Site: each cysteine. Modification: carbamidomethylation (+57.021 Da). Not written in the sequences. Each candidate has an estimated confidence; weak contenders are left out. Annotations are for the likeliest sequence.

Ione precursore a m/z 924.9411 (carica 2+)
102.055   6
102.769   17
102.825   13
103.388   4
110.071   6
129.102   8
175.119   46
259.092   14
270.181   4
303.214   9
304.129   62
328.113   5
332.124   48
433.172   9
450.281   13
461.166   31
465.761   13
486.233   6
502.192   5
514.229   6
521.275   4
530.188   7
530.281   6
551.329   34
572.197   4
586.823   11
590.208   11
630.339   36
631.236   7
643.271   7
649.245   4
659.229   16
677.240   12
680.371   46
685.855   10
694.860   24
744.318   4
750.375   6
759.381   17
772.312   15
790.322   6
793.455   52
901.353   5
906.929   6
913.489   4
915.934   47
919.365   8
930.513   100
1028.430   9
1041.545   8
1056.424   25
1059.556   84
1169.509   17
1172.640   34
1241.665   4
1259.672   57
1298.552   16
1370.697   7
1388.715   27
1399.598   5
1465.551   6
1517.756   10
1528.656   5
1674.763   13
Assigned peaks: y1 +R at 175.119, y2 +K at 303.214, y3 +F at 450.281, y4 +T at 551.329, y5 +E at 680.371, y6 +L at 793.455, y7 +H at 930.513, y7++ at 465.761, y8 +E at 1059.556, y8++ at 530.281, y9 +L at 1172.640, y9++ at 586.823, y10 +S at 1259.672, y10++ at 630.339, y11 +E at 1388.715, y11++ at 694.860, y12 +E at 1517.756, y12++ at 759.381, b3 +N(-17.03)AY at 332.124, b4 +E at 461.166, b5 +E at 590.208, b6 +S at 677.240, b7 +L at 790.322, b8 +E at 919.365, b9 +H at 1056.424, b10 +L at 1169.509, b11 +E at 1298.552, b12 +T at 1399.598, b14 +FK at 1674.763, y7-NH3 at 913.489, y8-H2O at 1041.545, y8-H2O++ at 521.275, y10-H2O at 1241.665, y11-H2O at 1370.697, y11-H2O++ at 685.855, y12-H2O++ at 750.375, b5-H2O at 572.197, b6-H2O at 659.229, b7-H2O at 772.312, b8-H2O at 901.353, b13-H2O at 1528.656, a3 at 304.129, a4 at 433.172, a6 at 649.245, a9 at 1028.430, precursor-H2O++ at 915.934, int EE at 259.092, imm. E at 102.055, imm. H at 110.071
Candidate peptides:
  N(-17.03)AYEESLEHLETFKR: fair
Observed mass: 1847.868 Da

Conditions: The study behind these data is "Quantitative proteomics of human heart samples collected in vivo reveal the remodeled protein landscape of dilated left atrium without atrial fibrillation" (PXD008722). Species sampled: Homo sapiens. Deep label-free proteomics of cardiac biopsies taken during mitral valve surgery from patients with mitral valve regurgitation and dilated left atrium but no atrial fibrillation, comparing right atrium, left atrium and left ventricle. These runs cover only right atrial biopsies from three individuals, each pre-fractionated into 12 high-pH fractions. For digestion, trypsin was used. Tandem mass spectra were obtained on Q Exactive by means of HCD fragmentation.